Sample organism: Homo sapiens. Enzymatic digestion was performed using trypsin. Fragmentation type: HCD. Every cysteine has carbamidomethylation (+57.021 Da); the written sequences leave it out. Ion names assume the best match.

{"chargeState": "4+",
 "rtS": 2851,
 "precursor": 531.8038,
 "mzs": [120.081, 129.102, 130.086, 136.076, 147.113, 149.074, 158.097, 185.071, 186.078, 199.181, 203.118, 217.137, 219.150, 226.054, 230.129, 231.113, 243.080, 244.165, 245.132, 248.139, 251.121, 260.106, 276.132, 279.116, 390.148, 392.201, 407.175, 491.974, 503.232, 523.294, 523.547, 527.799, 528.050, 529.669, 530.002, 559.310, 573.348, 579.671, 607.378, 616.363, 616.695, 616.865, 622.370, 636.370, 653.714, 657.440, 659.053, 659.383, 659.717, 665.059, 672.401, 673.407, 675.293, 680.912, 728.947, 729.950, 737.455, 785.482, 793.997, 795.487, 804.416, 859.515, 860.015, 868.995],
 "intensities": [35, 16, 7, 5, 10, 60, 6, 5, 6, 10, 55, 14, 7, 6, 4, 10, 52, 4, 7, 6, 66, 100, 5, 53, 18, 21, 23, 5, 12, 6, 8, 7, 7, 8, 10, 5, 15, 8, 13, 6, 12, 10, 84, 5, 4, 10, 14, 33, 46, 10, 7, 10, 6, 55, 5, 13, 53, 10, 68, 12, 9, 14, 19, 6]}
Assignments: imm. F (120.081) | y1-18 (129.102) | y1-17 (130.086) | y1 (147.113) | internal ML-28 (217.137) | b2-17 (243.080) | internal ML (245.132) | internal QF-28 (248.139) | internal FM-28 (251.121) | b2 (260.106) | internal QF (276.132) | internal FM (279.116) | b3-17 (390.148) | internal FML (392.201) | b3 (407.175) | y12^3+ (491.974) | y13^3+ (529.669) | y13^3+ isotope (530.002) | y14^3+ (573.348) | y10^2+ (607.378) | y15^3+ (622.370) | y5 (657.440) | y16^3+ (665.059) | y11-17^2+ (672.401) | y11^2+ (680.912) | y12-17^2+ (728.947) | y12^2+ (737.455) | y13-17^2+ (785.482) | y13^2+ (793.997) | y14^2+ (859.515) | y14^2+ isotope (860.015)
Best candidate: MQFMLLFSRQGKLRLQK
Confidence: high
Calculated monoisotopic mass: 2123.1860 Da | Share of listed intensity explained: 66% | Bond coverage: 9 of 16 | Source protein: AP-1 complex subunit sigma-2 (AP1S2, P56377) | Residues the ladder does not order: S8-K12, L13-Q16